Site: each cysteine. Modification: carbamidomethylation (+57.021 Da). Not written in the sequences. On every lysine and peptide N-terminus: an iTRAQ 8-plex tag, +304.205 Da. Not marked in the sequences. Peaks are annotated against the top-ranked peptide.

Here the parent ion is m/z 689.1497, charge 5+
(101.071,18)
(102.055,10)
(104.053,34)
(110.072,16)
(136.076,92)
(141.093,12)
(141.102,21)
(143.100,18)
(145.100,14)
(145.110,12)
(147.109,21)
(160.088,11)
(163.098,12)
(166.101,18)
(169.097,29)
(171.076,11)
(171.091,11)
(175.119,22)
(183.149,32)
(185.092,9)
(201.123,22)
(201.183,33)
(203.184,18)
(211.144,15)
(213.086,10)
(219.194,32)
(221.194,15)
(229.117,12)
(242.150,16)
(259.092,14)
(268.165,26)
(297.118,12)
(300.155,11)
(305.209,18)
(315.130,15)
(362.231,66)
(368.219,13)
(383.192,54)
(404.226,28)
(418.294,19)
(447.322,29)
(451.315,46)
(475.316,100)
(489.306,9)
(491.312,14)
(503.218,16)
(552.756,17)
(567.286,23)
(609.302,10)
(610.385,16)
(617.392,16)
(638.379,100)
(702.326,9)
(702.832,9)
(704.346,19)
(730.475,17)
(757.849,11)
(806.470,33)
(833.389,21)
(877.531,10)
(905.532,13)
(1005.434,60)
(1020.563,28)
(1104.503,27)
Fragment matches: 175.119 y(1)+, 404.226 y(4)+, 567.286 y(5)+, 704.346 y(6)+, 833.389 y(7)+, 1005.434 y(9)+, 503.218 y(9)++, 1104.503 y(10)+, 552.756 y(10)++, 609.302 y(11)++, 702.326 y(13)++, 362.231 b(1)+, 475.316 b(2)+, 638.379 b(3)+, 806.470 b(5)+, 905.532 b(6)+, 1020.563 b(7)+, 757.849 y(14)-NH3++, 447.322 a(2)+, 610.385 a(3)+, 141.102 int PA-CO, 169.097 int PA, 183.149 int PL-CO, 185.092 int DP-CO, 201.123 int DI-CO, 211.144 int PL, 213.086 int DP, 229.117 int DI, 242.150 int LQ, 268.165 int PAV, 300.155 int ADI, 315.130 int QAD, 383.192 int PAVD, 101.071 Q immonium, 102.055 E immonium, 104.053 M immonium, 110.072 H immonium, 136.076 Y immonium, 305.209 intact tag, 702.832 y(13)++ 13C
Proposed peptide: GIYPAVDPLGSTSTMLQADIVGDEHYGTAR at M+3 - 95%
Modifications: only the fixed ones
Chemical formula: C143[13C]7H236N39[15N]O50S
Monoisotopic mass: 3437.7080 Da
Intensity explained: 73%
Cleavages seen: 15 of 29
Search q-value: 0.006
From protein: ATP synthase subunit beta (atpD, B0JFM7)
Neutral mass: 3440.712 Da (M+3 peak)
Order not fixed by the main ion series: P4-A5, P8-Q17, A18-D19, G22-D23, G27-A29

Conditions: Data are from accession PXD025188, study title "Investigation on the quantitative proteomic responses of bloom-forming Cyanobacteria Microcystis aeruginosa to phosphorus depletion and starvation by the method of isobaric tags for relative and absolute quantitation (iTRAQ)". The sample was taken from Microcystis aeruginosa. Experimental condition: strain: FACHB-905; material: cells; medium: BG-11 with varied phosphorus; time: 7 days; mixed conditions: phosphorus 5.4 mg/L (2 replicates), 0.054 mg/L (3 replicates), 0 mg/L (3 replicates); fraction: SCX fraction 6. The proteins were cleaved with trypsin. Note that the data were acquired on Q Exactive HF with HCD fragmentation.